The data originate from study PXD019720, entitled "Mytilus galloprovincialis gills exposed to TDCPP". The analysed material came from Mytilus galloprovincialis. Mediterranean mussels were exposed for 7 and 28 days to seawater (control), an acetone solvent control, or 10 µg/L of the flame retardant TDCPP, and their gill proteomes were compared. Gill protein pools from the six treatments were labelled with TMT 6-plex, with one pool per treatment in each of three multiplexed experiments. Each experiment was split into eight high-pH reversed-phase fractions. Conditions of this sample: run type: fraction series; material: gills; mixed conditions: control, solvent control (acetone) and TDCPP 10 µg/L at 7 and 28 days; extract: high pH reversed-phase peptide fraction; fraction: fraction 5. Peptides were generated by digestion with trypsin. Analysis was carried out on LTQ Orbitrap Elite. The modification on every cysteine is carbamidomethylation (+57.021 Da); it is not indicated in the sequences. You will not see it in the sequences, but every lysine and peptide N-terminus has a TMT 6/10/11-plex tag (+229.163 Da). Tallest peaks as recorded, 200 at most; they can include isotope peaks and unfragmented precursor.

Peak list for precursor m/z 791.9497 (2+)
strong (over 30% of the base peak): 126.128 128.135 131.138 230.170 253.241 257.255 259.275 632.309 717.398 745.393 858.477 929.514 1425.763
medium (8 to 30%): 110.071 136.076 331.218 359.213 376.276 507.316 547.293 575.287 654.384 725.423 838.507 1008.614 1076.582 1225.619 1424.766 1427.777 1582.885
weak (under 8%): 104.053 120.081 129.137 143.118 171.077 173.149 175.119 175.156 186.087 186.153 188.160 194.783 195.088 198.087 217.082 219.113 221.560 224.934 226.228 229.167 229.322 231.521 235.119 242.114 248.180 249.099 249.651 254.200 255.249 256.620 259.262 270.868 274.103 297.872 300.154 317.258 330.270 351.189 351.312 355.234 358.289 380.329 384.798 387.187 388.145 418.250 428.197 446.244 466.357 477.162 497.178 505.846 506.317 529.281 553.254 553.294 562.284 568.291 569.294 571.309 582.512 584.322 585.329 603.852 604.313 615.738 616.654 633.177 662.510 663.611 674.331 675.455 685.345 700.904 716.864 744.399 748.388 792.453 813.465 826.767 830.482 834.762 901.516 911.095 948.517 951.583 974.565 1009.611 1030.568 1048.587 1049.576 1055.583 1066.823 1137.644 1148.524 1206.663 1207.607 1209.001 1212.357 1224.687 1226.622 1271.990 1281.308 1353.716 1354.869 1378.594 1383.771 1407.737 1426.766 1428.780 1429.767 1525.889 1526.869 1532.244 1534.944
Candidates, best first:
- ESEGIIAFMK - 0.99
Modified residues: only the fixed ones
Formula: C66[13C]8H121N13[15N]2O20S
Bonds covered: 9 of 9
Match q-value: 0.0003
From protein: Protein disulfide-isomerase (MGAL_10B042352, A0A8B6BL85)
Protein positions: 132-141
Measured neutral mass: 1581.885 Da
Peak assignments:
m/z 376.276: y1
m/z 507.316: y2
m/z 654.384: y3
m/z 725.423: y4
m/z 838.507: y5
m/z 951.583: y6
m/z 1008.614: y7
m/z 1137.644: y8
m/z 1224.687: y9
m/z 359.213: b1
m/z 446.244: b2
m/z 575.287: b3
m/z 632.309: b4
m/z 745.393: b5
m/z 858.477: b6
m/z 929.514: b7
m/z 1076.582: b8
m/z 331.218: a1
m/z 418.250: a2
m/z 547.293: a3
m/z 604.313: a4
m/z 717.398: a5
m/z 830.482: a6
m/z 901.516: a7
m/z 1048.587: a8
m/z 1582.885: precursor
m/z 274.103: internal-SEG
m/z 300.154: internal-EGI
m/z 355.234: internal-GIIA
m/z 387.187: internal-SEGI
m/z 104.053: imm. M
m/z 120.081: imm. F
m/z 230.170: tag ion
m/z 126.128: reporter ion
m/z 128.135: reporter ion
m/z 129.137: reporter ion
m/z 131.138: reporter ion
m/z 1009.611: y7 M+1